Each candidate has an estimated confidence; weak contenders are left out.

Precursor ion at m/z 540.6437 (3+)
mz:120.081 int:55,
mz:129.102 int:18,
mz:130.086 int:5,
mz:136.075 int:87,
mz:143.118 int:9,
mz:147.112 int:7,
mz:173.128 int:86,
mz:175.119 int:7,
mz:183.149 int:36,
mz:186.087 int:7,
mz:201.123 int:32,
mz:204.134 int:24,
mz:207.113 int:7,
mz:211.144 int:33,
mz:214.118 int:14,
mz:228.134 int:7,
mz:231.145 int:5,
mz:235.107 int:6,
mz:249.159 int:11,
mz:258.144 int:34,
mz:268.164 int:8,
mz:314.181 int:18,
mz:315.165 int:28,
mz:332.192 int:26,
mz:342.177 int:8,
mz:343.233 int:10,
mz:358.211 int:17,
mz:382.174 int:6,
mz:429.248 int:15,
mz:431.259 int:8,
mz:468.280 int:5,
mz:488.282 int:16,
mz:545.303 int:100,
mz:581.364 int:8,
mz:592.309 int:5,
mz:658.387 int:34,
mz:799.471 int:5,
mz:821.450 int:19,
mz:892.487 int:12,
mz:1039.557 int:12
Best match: SLGLPLFAYLGGVQGK (prob. 0.99)
Modifications: none
Molecular formula: C77H122N18O20
Calculated mass: 1618.9083 Da
Share of listed intensity explained: 95%
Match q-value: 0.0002
Protein: Enolase (eno, B5Y9E0)
Taxon: Coprothermobacter proteolyticus
Assigned peaks:
mz,ion
120.08,imm(F)
129.10,y1-H2O
130.09,y1-NH3
136.08,imm(Y)
147.11,y1
173.13,a2
183.15,LP-CO internal
186.09,QG internal
201.12,b2
204.13,y2
207.11,AY-CO internal
211.14,LP internal
214.12,GGV internal
228.13,VQ internal
235.11,AY internal
258.14,b3
268.16,GLP internal
314.18,y3-H2O
315.17,y3-NH3
332.19,y3
342.18,GGVQ internal
358.21,PLF internal
382.17,FAY internal
429.25,PLFA internal
431.26,y4
468.28,b5
488.28,y5
545.30,y6
581.36,b6
592.31,PLFAY internal
658.39,y7
799.47,b8
821.45,y8
892.49,y9
1039.56,y10

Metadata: A cellulose-degrading, methane-producing microbial consortium (SEM1b) enriched from a biogas reactor was grown on spruce cellulose and sampled over its life cycle at eight time points in triplicate flasks. Metaproteomics, with metatranscriptomics and metabolomics, was used to estimate absolute protein and RNA levels and protein-to-RNA ratios per population over time. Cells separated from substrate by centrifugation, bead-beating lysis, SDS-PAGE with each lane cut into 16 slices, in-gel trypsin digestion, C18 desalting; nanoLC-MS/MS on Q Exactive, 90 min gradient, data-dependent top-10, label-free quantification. Experimental condition: organism: SEM1b microbial consortium (Ruminiclostridium thermocellum, Coprothermobacter proteolyticus, Methanothermobacter thermautotrophicus and others); material: cells from culture; medium: spruce cellulose medium; time: 18 h. Proteins were proteolysed with trypsin. Instrument = Q Exactive; fragmentation = HCD.